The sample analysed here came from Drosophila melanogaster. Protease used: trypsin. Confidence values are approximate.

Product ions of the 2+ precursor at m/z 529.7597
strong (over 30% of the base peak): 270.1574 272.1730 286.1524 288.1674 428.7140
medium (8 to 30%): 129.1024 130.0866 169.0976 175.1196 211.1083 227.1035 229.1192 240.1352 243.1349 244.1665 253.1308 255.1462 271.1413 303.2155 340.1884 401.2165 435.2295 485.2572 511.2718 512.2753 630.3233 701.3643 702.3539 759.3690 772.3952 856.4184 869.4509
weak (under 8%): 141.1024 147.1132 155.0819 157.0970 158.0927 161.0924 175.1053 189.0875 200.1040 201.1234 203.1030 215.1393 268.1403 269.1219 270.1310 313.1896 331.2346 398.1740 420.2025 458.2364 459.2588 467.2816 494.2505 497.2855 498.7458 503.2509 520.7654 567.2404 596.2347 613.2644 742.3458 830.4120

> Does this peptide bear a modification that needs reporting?
No, none.

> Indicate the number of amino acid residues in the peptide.
Number of residues: 10.

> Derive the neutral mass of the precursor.
From (m/z − 1.00728) × 2 we get 1057.505 Da.

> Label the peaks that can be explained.
y(1) +K 147.1132 | y(2) +P 244.1665 | y(4) +TN 459.2588 | y(6) +NE 702.3539 | y(7) +G 759.3690 | y(8) +P 856.4184 | y(8)²⁺ 428.7140 | b(2) +TT 203.1030 | y(1)-H2O 129.1024 | y(1)-NH3 130.0866 | y(7)-NH3 742.3458 | y(8)-NH3²⁺ 420.2025 | a(2) 175.1053

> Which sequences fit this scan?
TTPGNETNPK [very high]

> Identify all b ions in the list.
b2.

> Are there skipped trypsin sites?
No.

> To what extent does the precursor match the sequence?
Taking 529.7593 as the calculated m/z, the error equals +0.8 ppm.

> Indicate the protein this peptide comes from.
FI09324p (CG30423-RB, B3DMN9), residues 55 to 64; it is shared, with other genes numbering 1.